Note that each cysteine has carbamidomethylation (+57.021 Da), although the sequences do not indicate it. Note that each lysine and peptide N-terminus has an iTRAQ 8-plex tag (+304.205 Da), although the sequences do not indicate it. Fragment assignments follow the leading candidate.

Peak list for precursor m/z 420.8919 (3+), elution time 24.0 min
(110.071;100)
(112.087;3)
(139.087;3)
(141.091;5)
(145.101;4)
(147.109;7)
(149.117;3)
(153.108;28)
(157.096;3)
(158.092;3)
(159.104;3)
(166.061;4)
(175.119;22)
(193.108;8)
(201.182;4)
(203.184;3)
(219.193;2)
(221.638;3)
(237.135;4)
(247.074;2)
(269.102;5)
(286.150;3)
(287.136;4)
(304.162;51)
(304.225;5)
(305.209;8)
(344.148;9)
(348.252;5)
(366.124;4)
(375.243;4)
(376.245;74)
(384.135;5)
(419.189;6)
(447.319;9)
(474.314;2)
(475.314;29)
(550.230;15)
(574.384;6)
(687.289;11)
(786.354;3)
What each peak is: 175.119 is y1 | 304.162 is y2 | 419.189 is y3 | 550.230 is y4 | 687.289 is y5 | 344.148 is y5 2+ | 786.354 is y6 | 376.245 is b1 | 475.314 is b2 | 574.384 is b3 | 158.092 is y1-NH3 | 286.150 is y2-H2O | 287.136 is y2-NH3 | 348.252 is a1 | 447.319 is a2 | 237.135 is int(VH) | 247.074 is int(MD) | 384.135 is int(HMD) | 110.071 is imm(H) | 112.087 is imm(R-NH3)
Candidate: AVVHMDER, almost certain, 99%
Formula: C46[13C]7H89N16[15N]O16S
Calculated mass: 1259.6599 Da
Precursor mass error: -4.8 ppm
Explained intensity: 77%

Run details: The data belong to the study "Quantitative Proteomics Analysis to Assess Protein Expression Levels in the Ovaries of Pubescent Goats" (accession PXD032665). The sample is from Capra hircus. Conditions of this sample: strain: Anhui white goat; material: ovary; itraq mix: prepubertal and pubertal ovaries. The proteins underwent trypsin digestion. The instrument in this experiment was Q Exactive HF.